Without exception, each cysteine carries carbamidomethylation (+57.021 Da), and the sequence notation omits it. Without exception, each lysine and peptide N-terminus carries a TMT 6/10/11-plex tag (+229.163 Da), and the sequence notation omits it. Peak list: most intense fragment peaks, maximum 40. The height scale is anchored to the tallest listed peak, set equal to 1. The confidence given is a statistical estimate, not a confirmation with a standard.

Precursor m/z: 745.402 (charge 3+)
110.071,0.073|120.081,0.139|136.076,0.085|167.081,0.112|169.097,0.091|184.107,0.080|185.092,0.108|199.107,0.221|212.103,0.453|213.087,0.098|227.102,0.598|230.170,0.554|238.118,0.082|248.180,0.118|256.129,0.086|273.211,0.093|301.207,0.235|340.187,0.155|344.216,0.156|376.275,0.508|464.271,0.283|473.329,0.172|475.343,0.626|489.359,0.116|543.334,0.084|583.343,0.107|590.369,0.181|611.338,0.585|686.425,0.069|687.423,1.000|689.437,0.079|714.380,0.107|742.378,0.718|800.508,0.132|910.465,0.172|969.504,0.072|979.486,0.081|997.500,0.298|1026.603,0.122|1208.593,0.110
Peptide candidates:
1) AYFMPASPNPELPDVK (confidence 0.99)
Modified residues: only the fixed ones | Calculated mass: 2233.1859 Da | Bond coverage: 12 of 15 | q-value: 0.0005
Peak labels: 687.423 (y4+) | 742.378 (b4+) | 475.343 (y2+) | 227.102 (int. PE) | 611.338 (b3+) | 230.170 (tag ion) | 376.275 (y1+) | 212.103 (int. PN) | 997.500 (b7+) | 464.271 (b2+) | 301.207 (b1+) | 199.107 (int. PE-CO) | 590.369 (y3+) | 910.465 (b6+) | 344.216 (y4++) | 340.187 (int. PEL) | 120.081 (imm(F)) | 800.508 (y5+) | 1026.603 (y7+) | 167.081 (int. SP-H2O) | 1208.593 (b9+) | 185.092 (int. SP) | 714.380 (a4+) | 583.343 (a3+) | 213.087 (int. PD) | 273.211 (a1+) | 169.097 (int. PA) | 256.129 (int. PAS) | 136.076 (imm(Y)) | 238.118 (int. PAS-H2O) | 979.486 (b7-H2O+) | 184.107 (int. PN-CO) | 969.504 (a7+)

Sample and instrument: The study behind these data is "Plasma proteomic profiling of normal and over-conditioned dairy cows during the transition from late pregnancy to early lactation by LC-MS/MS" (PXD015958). Species: Bos taurus. Experimental condition: strain: Holstein; material: blood plasma. The digestion used trypsin. Acquisition was done on Q Exactive Plus.